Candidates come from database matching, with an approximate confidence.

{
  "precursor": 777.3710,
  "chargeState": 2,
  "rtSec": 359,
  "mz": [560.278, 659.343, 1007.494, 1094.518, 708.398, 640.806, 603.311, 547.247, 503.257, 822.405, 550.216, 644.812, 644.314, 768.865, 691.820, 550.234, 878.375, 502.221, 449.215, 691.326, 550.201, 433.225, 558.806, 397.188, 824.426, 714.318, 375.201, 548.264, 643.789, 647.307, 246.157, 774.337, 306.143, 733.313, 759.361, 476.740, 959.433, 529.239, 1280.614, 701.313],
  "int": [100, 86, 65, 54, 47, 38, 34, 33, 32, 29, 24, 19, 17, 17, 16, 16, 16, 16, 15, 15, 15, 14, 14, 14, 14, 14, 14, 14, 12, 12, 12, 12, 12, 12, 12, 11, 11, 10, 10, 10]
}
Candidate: ATTWSGQYVGGAEAR
Posterior probability: 0.99
Calculated monoisotopic mass: 1552.7270 Da; Intensity explained: 58%; Backbone bonds with an ion: 10 of 14; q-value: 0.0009; From protein: Streptavidin (P22629); Protein positions: 113-127; Cleavage: one end was not made by the enzyme
Ion assignments:
246.157: y2
375.201: y3
503.257: y5
560.278: y6
659.343: y7
822.405: y8
1007.494: y10
1094.518: y11
1280.614: y12
640.806: y12++
691.326: y13++
547.247: b5
529.239: b5-H2O
714.318: b7-H2O
878.375: b8-NH3
768.865: precursor-NH3++

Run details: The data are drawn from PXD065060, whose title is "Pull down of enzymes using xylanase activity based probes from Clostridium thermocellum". The sample derives from Acetivibrio thermocellus DSM 2360. Sample conditions: strain: DSM 2360; material: secretome; medium: MTC medium with cellobiose. The proteins had been digested by trypsin. What were the spectra measured on? timsTOF HT.